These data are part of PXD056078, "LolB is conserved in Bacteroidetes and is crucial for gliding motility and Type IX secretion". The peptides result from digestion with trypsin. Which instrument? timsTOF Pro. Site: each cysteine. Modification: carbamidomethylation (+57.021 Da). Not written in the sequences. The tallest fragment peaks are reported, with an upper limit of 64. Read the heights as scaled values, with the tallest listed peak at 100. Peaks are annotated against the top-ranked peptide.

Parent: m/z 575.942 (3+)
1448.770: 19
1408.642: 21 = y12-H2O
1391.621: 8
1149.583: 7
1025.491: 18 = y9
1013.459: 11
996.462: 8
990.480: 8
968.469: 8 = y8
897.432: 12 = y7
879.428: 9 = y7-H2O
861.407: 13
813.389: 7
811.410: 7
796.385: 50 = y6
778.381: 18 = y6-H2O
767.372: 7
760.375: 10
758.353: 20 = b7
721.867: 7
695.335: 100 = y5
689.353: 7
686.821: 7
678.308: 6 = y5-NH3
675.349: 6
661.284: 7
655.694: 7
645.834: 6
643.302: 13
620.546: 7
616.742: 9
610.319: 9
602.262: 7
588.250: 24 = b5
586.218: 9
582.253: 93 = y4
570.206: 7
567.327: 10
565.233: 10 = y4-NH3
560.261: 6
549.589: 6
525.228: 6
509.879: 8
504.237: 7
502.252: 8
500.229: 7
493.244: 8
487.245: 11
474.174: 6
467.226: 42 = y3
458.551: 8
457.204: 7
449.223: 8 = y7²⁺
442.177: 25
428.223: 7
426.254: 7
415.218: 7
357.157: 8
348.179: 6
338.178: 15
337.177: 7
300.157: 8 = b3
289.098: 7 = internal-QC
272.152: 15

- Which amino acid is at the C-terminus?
  Arginine, i.e. R.

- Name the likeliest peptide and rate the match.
    GEIQCIGATTLDEYR	secure, 99%

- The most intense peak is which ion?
  That peak, m/z 695.335, is y5: the last 5 residues (LDEYR), charge 1+.

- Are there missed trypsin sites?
  Zero missed sites.

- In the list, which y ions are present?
  y3, y4, y5, y6, y7, y8 and y9.

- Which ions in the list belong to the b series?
  b3, b5 and b7.